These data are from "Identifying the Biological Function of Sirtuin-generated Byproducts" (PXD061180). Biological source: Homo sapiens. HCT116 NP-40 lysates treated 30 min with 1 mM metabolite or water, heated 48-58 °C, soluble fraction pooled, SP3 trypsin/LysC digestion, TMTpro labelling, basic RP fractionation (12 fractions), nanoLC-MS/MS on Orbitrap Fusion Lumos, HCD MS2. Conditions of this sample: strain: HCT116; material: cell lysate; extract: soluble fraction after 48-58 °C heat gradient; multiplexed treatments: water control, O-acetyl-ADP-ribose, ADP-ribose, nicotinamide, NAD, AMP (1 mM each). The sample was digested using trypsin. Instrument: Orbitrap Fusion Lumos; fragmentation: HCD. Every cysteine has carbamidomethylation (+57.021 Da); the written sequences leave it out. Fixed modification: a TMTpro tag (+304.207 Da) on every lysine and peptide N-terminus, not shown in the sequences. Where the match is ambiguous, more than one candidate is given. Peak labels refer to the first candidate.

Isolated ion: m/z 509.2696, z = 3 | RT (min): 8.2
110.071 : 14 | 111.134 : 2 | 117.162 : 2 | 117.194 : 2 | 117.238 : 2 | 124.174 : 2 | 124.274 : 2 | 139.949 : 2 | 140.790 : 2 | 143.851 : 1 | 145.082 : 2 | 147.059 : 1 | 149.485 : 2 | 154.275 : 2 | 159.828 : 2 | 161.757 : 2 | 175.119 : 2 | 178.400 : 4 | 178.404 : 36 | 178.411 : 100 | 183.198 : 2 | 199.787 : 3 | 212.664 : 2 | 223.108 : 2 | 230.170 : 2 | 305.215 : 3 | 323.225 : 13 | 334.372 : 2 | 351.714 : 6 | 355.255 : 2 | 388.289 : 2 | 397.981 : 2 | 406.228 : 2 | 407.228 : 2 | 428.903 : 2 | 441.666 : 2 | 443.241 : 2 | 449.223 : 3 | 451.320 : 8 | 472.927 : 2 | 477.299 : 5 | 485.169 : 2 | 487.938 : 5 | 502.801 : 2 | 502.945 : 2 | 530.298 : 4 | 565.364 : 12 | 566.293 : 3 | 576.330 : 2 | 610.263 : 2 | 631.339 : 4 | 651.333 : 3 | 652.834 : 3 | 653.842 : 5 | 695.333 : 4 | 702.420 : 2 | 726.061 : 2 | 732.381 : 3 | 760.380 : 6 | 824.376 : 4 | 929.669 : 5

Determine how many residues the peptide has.
Residue count: 7.

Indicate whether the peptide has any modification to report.
Yes, the peptide bears oxidation on M1.

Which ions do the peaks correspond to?
451.32 is y1 +K | 565.36 is y2 +N | 702.42 is y3 +H | 351.71 is y3^2 | 566.29 is b2 +M(ox)N | 695.33 is b3 +E | 824.38 is b4 +E | 407.23 is y4-18^2 | 631.34 is b3-64 | 760.38 is b4-64 | 487.94 is p-64^3 | 110.07 is imm H | 305.22 is whole tag

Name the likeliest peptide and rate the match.
  M(ox)NEEHNK (prob. 0.95)

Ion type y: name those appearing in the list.
y1, y2 and y3.

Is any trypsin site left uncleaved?
It has none.

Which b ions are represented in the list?
b2, b3 and b4.